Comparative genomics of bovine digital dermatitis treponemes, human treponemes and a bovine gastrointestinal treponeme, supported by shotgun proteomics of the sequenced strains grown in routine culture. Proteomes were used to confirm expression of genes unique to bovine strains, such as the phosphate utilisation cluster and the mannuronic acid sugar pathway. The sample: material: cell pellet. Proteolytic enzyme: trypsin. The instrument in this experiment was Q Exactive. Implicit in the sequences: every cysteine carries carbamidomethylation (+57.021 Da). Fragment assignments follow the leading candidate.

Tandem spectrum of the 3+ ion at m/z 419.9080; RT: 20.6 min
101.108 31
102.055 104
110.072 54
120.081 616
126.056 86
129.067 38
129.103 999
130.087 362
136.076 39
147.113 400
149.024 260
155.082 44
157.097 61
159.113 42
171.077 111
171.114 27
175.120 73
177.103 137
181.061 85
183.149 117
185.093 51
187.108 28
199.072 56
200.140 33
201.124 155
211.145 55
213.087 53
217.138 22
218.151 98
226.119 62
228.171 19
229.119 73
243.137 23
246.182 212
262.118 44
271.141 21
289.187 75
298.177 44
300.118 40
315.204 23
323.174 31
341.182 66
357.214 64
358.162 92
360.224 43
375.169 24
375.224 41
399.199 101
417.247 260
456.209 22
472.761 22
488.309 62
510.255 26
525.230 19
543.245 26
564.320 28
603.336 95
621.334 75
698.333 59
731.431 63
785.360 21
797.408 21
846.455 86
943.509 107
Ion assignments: 101.108 is a1, 102.055 is E immonium, 129.103 is y1-H2O, 130.087 is y1-NH3, 147.113 is y1, 211.145 is b2-NH3, 228.171 is b2, 246.182 is y2, 298.177 is b3-NH3, 300.118 is internal SPD, 315.204 is b3, 341.182 is internal PDK, 357.214 is y3-H2O, 358.162 is internal DLE, 375.224 is y3, 456.209 is internal PDKD, 488.309 is y4, 510.255 is b5-NH3, 603.336 is y5, 698.333 is internal PDKDLE, 731.431 is y6, 846.455 is y7, 943.509 is y8
Hits:
  KVSPDKDLEVK, 99%
Explained intensity: 49%
Bond coverage: 9 of 10
Order not fixed by the main ion series: K1-V2
Probably co-isolated: ESGFGAAAK, charge 2, m/z 419.21; its peaks: 218.151 is y2, 289.187 is y3, 360.224 is y4, 417.247 is y5, 564.320 is y6, 621.334 is y7